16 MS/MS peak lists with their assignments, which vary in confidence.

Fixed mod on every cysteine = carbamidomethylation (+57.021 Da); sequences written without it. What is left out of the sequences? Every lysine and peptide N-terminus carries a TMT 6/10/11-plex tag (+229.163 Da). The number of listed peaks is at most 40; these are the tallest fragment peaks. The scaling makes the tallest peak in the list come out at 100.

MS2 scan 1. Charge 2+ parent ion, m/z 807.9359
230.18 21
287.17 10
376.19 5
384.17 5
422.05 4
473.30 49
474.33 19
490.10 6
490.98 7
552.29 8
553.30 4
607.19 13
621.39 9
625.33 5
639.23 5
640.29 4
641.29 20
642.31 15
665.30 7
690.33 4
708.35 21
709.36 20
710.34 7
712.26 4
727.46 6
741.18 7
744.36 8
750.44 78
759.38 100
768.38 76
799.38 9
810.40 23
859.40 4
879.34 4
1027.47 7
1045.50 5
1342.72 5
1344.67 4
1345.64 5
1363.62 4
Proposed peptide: GPPASS[Phospho]PAPAPK - 0.95
Calculated mass: 1613.8584 Da; Precursor neutral mass: 1613.857 Da
Matched peaks: 287.17 b1+ | 376.19 y1+ | 384.17 b2+ | 473.30 y2+ | 474.33 y2+ 13C | 552.29 b4+ | 607.19 y10-H2O++ | 621.39 b5-H2O+ | 639.23 b5+ | 641.29 y4+ | 665.30 y11++ | 708.35 b6-H3PO4+ | 759.38 precursor-H3PO4++ | 1045.50 y8-H2O+

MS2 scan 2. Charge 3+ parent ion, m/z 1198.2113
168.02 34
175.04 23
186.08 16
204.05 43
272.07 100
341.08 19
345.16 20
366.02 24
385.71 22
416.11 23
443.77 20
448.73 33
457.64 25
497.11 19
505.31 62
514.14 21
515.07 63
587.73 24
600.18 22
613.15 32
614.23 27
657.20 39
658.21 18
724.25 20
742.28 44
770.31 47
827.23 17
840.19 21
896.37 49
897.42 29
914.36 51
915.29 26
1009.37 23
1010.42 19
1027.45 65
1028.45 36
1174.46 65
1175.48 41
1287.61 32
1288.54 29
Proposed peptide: DAPSGIGSIFLSASELEDGSEEM[Oxidation]GQGAVSSS[Phospho]PR - 0.90
Calculated mass: 3591.6127 Da; Precursor neutral mass: 3591.612 Da
Matched peaks: 175.04 y1+ | 272.07 y2+ | 341.08 y3-H3PO4+ | 345.16 b1+ | 385.71 b6++ | 416.11 b2+ | 457.64 b8++ | 514.14 b9++ | 515.07 y5-H3PO4+ | 587.73 b10++ | 600.18 b4+ | 613.15 y5+ | 657.20 b5+ | 658.21 b5+ 13C | 742.28 y8-H3PO4+ | 770.31 b6+ | 827.23 b7+ | 840.19 y8+ | 896.37 b8-H2O+ | 897.42 b8-H2O+ 13C | 914.36 b8+ | 915.29 b8+ 13C | 1009.37 b9-H2O+ | 1027.45 b9+ | 1028.45 b9+ 13C | 1174.46 b10+ | 1175.48 b10+ 13C | 1287.61 b11+ | 1288.54 b11+ 13C

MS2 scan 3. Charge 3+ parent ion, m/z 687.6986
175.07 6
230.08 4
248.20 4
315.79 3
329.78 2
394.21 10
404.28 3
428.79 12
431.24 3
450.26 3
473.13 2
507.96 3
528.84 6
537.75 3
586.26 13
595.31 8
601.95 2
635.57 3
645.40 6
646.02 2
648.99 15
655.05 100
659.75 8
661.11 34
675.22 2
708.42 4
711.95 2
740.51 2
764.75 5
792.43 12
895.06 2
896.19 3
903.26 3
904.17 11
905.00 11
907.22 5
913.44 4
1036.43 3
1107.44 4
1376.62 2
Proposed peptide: KAES[Phospho]AEDFPILFR - 0.99
Calculated mass: 2060.0749 Da; Precursor neutral mass: 2060.074 Da
Matched peaks: 175.07 y1+ | 329.78 b2++ | 394.21 b3++ | 428.79 b4-H3PO4++ | 528.84 b6-H3PO4++ | 586.26 b7-H3PO4++ | 635.57 b7++ | 645.40 y5+ | 655.05 precursor-H3PO4+++ | 659.75 b8-H3PO4++ | 708.42 b9-H3PO4++ | 764.75 b10-H3PO4++ | 792.43 y6+ | 895.06 b12-H3PO4++ | 1036.43 y8+ | 1107.44 y9+ | 1376.62 y12-H3PO4+

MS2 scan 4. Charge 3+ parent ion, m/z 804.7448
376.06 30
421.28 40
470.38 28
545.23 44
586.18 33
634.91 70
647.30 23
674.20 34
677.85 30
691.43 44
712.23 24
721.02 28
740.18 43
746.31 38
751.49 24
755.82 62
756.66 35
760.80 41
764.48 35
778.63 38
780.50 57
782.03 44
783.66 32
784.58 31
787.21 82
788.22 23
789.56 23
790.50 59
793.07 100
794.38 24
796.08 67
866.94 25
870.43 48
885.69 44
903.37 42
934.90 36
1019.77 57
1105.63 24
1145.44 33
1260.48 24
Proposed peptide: unassigned
Precursor neutral mass: 2411.213 Da

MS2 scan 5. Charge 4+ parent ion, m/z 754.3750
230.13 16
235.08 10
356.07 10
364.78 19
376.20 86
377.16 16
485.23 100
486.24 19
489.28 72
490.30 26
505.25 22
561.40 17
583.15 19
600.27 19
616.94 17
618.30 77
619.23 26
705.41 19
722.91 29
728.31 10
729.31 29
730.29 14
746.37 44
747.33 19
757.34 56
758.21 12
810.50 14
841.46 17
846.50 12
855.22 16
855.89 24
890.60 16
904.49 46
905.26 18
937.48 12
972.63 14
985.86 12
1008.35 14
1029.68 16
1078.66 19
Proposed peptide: ATT[Phospho]PPNQGRPDS[Phospho]PVYANLQELK - 0.65; else AT[Phospho]TPPNQGRPDS[Phospho]PVYANLQELK - 0.35
Precursor neutral mass: 3013.471 Da
Matched peaks (first sequence): 376.20 y1+ | 377.16 y1+ 13C | 485.23 b3-H3PO4+ | 486.24 b3-H3PO4+ 13C | 489.28 y2+ | 490.30 y2+ 13C | 583.15 b3+ | 600.27 y3-H2O+ | 616.94 b9++ | 618.30 y3+ | 619.23 y3+ 13C | 722.91 b11++ | 728.31 y4-H2O+ | 729.31 y4-NH3+ | 730.29 y4-NH3+ 13C | 746.37 y4+ | 747.33 y4+ 13C | 757.34 b12-H3PO4++ | 841.46 y5-H2O+ | 855.22 b13++ or b14-H3PO4++ | 904.49 b14++ | 972.63 b16-H3PO4++ | 985.86 b15++ | 1029.68 b17-H3PO4++ | 1078.66 b17++

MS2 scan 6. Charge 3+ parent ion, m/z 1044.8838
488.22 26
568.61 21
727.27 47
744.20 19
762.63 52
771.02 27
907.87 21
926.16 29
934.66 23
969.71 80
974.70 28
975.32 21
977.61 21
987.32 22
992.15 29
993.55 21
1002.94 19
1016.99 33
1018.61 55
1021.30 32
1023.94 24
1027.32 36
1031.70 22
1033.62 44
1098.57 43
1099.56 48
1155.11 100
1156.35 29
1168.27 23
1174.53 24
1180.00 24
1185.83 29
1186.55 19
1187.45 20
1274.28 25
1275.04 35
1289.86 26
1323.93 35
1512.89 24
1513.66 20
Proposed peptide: none found
Precursor neutral mass: 3131.630 Da

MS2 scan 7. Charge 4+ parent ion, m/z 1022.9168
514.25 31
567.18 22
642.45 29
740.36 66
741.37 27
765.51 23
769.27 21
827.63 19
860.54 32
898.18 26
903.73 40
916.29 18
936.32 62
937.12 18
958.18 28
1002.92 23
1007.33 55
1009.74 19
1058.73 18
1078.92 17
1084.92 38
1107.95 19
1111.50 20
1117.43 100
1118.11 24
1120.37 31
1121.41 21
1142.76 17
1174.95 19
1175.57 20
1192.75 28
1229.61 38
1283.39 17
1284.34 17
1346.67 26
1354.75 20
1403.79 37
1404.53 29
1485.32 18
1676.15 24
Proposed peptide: not identified
Precursor neutral mass: 4087.638 Da

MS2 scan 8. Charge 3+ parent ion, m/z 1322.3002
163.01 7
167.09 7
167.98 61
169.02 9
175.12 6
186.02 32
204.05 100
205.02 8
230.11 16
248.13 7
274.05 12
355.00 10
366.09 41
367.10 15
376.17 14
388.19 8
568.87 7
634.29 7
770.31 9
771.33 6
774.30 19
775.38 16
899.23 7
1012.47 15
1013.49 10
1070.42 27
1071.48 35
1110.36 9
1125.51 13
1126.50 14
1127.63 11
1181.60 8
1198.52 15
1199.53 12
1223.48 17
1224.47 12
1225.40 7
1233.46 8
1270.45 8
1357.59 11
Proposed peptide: no peptide assigned
Precursor neutral mass: 3963.879 Da

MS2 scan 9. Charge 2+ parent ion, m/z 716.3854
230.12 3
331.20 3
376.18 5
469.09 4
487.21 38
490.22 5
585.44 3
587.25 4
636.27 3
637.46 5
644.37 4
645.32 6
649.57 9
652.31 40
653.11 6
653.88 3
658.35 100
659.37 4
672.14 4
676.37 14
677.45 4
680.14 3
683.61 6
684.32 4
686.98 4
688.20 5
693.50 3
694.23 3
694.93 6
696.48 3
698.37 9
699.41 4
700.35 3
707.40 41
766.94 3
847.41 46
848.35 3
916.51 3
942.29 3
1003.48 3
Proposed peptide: TSS[Phospho]PLFNK - 0.80; else TS[Phospho]SPLFNK - 0.20
Precursor neutral mass: 1430.756 Da
Matched peaks (first sequence): 331.20 b1+ | 376.18 y1+ | 487.21 b3-H3PO4+ | 490.22 y2+ | 637.46 y3+ | 707.40 precursor-H2O++ | 847.41 y5+ | 848.35 y5+ 13C | 916.51 y6-H3PO4+ | 942.29 b6+ | 1003.48 y7-H3PO4+

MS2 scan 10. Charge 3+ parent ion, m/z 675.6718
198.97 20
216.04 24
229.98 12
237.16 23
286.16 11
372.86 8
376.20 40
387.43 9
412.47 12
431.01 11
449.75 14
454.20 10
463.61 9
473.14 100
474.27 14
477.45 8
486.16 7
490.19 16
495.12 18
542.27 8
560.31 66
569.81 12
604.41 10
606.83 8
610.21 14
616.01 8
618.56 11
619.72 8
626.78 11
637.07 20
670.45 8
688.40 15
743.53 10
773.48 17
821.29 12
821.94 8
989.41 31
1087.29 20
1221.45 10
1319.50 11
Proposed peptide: LM[Oxidation]LS[Phospho]TSEYSQSPK - 0.60; else LM[Oxidation]LST[Phospho]SEYSQSPK - 0.20; else LM[Oxidation]LSTS[Phospho]EYSQSPK - 0.15
Precursor neutral mass: 2023.994 Da
Matched peaks (first sequence): 237.16 y2++ | 376.20 y1+ | 431.01 b6-H3PO4++ | 473.14 y2+ | 474.27 y2+ 13C | 490.19 b2+ | 495.12 b7-H3PO4++ | 542.27 y3-H2O+ | 560.31 y3+ | 688.40 y4+ | 989.41 b7-H3PO4+ | 1087.29 b7+ | 1319.50 b9-H2O+

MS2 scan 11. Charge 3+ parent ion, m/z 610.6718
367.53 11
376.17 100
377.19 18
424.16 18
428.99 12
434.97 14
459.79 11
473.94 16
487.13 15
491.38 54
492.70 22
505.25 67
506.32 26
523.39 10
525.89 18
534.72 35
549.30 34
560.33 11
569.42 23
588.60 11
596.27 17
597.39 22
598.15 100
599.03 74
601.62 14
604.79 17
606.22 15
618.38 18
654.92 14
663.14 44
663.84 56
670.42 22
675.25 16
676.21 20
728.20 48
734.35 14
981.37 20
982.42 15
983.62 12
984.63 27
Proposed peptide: SS[Phospho]LSIALSSGLEK - 0.40; else SSLS[Phospho]IALSSGLEK - 0.35; else S[Phospho]SLSIALSSGLEK - 0.20
Precursor neutral mass: 1828.994 Da
Matched peaks (first sequence): 376.17 y1+ | 377.19 y1+ 13C | 434.97 b6++ | 491.38 b7++ | 505.25 y2+ | 506.32 y2+ 13C | 525.89 b8-H2O++ | 534.72 b8++ | 569.42 b9-H2O++ or a3+ | 597.39 b3+ | 604.79 precursor-H2O+++ | 618.38 y3+ | 663.84 b11++ | 675.25 y4+ | 728.20 b12++ | 981.37 b7+ | 982.42 b7+ 13C

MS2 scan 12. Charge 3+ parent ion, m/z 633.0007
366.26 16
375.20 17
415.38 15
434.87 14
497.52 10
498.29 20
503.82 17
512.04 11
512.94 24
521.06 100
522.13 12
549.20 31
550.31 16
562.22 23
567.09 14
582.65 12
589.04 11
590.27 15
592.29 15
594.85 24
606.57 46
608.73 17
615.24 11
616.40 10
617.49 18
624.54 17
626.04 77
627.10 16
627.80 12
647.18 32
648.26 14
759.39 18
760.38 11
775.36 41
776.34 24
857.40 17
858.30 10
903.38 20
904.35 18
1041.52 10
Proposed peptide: S[Phospho]LHPIHQGITELSR - 0.99
Calculated mass: 1895.9822 Da; Precursor neutral mass: 1895.980 Da
Matched peaks: 375.20 y3+ | 512.94 b7-H3PO4++ | 521.06 y9++ | 549.20 b3-H3PO4+ | 562.22 b7++ | 590.27 b8++ | 626.04 y11++ | 647.18 b3+ or b9++ | 759.39 b5-H3PO4+ | 760.38 b5-H3PO4+ 13C | 775.36 y7+ | 776.34 y7+ 13C | 857.40 b5+ | 858.30 b5+ 13C | 903.38 y8+

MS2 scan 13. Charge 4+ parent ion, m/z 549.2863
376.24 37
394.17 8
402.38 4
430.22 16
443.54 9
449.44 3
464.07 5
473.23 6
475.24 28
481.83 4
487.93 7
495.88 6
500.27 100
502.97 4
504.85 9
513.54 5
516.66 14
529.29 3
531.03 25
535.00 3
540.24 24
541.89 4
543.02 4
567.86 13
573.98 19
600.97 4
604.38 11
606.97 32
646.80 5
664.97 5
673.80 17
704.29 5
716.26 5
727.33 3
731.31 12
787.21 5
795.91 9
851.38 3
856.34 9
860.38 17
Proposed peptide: SFT[Phospho]AADSKDEEVK - 0.60; else S[Phospho]FTAADSKDEEVK - 0.35
Precursor neutral mass: 2193.116 Da
Matched peaks (first sequence): 376.24 y1+ | 475.24 y2+ | 604.38 y3+ | 646.80 y7++ | 673.80 b8++ | 704.29 y8++ | 716.26 b4+ | 795.91 b10++ | 860.38 b11++

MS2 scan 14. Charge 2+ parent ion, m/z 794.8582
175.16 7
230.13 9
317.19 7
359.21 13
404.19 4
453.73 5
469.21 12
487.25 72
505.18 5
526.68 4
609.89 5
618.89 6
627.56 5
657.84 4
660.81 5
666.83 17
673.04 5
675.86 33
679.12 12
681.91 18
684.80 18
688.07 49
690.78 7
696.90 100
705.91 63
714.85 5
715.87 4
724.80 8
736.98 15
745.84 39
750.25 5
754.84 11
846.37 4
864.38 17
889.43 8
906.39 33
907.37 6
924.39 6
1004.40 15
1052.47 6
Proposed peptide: SST[Phospho]PPRQS[Phospho]PSR - 0.65; else SSTPPRQS[Phospho]PS[Phospho]R - 0.20; else SST[Phospho]PPRQSPS[Phospho]R - 0.10
Precursor neutral mass: 1587.702 Da
Matched peaks (first sequence): 175.16 y1+ | 317.19 b1+ | 359.21 y3+ | 404.19 b2+ | 453.73 y8-H3PO4++ | 487.25 b3-H3PO4+ | 745.84 precursor-H3PO4++ | 889.43 y7-H2O+ | 906.39 y8-H3PO4+ | 1004.40 y8+

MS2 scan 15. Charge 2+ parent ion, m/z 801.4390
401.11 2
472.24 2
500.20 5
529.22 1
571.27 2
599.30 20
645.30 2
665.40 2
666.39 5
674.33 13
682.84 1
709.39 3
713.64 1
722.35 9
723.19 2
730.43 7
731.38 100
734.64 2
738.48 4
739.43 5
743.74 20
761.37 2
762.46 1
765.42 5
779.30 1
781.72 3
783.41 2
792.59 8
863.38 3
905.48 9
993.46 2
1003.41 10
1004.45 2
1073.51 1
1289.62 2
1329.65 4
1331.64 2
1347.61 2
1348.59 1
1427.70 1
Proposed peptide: GNVVPS[Phospho]PLPTRR - 0.99
Calculated mass: 1600.8653 Da; Precursor neutral mass: 1600.863 Da
Matched peaks: 472.24 a3+ | 500.20 b3+ | 529.22 y4+ | 571.27 a4+ | 599.30 b4+ | 722.35 y6-NH3+ | 723.19 y6-NH3+ 13C | 739.43 y6+ | 765.42 b6-H3PO4+ | 792.59 precursor-H2O++ | 863.38 b6+ | 905.48 y8-H3PO4+ | 1003.41 y8+ | 1073.51 b8+ | 1329.65 b11-H3PO4+ | 1427.70 b11+

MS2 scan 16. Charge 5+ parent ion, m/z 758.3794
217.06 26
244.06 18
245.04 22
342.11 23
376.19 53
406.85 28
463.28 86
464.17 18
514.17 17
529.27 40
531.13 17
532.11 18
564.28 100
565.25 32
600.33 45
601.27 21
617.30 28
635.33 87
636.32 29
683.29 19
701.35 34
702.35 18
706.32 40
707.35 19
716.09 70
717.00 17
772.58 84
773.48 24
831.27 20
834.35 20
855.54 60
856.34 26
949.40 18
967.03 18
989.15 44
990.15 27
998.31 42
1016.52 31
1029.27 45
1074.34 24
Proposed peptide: not identified
Precursor neutral mass: 3786.861 Da

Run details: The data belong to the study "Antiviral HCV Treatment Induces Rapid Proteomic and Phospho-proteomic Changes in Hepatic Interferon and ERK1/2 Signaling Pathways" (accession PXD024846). Organism: Homo sapiens. Source instrument: Orbitrap Fusion. The fragment scans are low resolution (about ±0.5 m/z).